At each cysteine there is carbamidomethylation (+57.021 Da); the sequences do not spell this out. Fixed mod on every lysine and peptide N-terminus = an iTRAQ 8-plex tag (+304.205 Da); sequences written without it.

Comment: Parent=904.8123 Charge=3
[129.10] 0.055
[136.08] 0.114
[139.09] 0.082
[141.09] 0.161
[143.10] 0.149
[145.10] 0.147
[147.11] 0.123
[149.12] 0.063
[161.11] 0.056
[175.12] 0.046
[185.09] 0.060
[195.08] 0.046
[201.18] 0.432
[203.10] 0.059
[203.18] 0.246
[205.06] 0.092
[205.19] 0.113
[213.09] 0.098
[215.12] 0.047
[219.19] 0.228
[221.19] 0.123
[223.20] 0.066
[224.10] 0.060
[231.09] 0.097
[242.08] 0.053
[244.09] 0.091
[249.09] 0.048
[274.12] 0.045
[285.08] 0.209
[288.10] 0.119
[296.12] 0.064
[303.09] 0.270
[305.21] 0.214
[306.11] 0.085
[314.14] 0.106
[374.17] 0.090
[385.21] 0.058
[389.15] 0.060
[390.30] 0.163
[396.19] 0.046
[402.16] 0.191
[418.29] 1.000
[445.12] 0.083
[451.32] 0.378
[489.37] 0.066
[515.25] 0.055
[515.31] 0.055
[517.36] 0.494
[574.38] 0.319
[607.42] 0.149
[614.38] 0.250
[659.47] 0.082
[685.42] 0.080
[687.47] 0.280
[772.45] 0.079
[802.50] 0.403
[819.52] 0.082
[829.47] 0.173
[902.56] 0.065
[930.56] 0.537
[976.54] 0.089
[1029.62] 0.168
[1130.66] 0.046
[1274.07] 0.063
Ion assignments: 451.32 [y1+ +K], 614.38 [y2+ +Y], 685.42 [y3+ +A], 772.45 [y4+ +S], 829.47 [y5+ +G], 976.54 [y6+ +F], 418.29 [b1+ +I], 517.36 [b2+ +V], 574.38 [b3+ +G], 687.47 [b4+ +L], 802.50 [b5+ +D], 930.56 [b6+ +Q], 1029.62 [b7+ +V], 1130.66 [b8+ +T], 390.30 [a1+], 489.37 [a2+], 659.47 [a4+], 902.56 [a6+], 203.10 [internal TE-CO], 205.06 [internal GM(+15.99)], 213.09 [internal TE-H2O], 231.09 [internal TE], 244.09 [internal DQ], 249.09 [internal M(+15.99)T], 288.10 [internal TGM(+15.99)-H2O], 306.11 [internal TGM(+15.99)], 385.21 [internal VGLD], 136.08 [Imm-Y], 305.21 [whole tag]
Proposed sequence: IVGLDQVTGM(+15.99)TETAFGSAYK (prob. 0.99)
Modifications: oxidation on M10; Elemental formula: C106[13C]14H194N28[15N]2O38S; Calculated mass: 2711.4301 Da; Precursor error: -5.6 ppm; Share of listed intensity explained: 59%; Backbone bonds with an ion: 14 of 19; Protein: Myosin-10 (Myh10, Q9JLT0); Residues: 625-644; Neutral mass: 2711.415 Da; Residues whose order the peaks leave open: G9-A14

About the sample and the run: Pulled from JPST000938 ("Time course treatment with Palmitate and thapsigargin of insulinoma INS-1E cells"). The sample was obtained from Rattus rattus. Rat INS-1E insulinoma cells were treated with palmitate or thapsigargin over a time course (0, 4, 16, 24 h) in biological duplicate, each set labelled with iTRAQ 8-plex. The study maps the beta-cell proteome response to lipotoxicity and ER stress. Recorded for this sample: material: INS-1E insulinoma cells; strain: INS-1E. The proteins underwent trypsin digestion. How were the spectra acquired? On LTQ Orbitrap Velos, using HCD.